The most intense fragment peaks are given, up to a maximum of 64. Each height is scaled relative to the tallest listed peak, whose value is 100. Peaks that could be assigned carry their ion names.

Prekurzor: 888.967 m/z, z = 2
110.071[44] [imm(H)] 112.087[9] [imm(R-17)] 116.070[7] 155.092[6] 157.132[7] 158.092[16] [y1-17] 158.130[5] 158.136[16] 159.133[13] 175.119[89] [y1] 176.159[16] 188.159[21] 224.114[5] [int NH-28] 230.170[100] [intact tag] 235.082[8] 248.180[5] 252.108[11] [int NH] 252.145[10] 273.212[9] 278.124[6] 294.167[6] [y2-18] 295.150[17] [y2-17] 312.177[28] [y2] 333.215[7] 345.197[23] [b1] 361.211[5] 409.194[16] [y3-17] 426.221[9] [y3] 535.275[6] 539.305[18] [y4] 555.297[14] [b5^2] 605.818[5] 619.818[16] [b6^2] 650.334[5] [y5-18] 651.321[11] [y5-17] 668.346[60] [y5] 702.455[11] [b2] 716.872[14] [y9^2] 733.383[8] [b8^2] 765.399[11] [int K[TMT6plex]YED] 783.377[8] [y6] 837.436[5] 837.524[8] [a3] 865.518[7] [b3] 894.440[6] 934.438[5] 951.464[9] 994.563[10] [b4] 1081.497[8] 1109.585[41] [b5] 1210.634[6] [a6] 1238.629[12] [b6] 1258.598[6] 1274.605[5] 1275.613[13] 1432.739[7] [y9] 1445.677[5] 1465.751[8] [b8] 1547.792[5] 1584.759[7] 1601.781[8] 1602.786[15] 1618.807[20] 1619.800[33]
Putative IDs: {"[TMT6plex]-N[Deamidated]K[TMT6plex]YEDEINHR": 0.99}
PTMs: a TMT 6/10/11-plex tag on the N-terminus, deamidation on N1 and a TMT 6/10/11-plex tag on K2 | Source protein: Keratin, type II cytoskeletal 7 (KRT7, P08729) | Organism: Homo sapiens | Neutral mass: 1775.919 Da | Residues whose order the peaks leave open: none

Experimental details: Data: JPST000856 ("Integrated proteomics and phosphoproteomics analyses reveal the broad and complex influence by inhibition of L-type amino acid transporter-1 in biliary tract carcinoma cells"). The sample originates from Homo sapiens. Recorded for this sample: strain: KKU-213; material: biliary tract cancer cells; extract: whole proteome. Cleavage enzyme: trypsin. Instrument of acquisition: Q Exactive.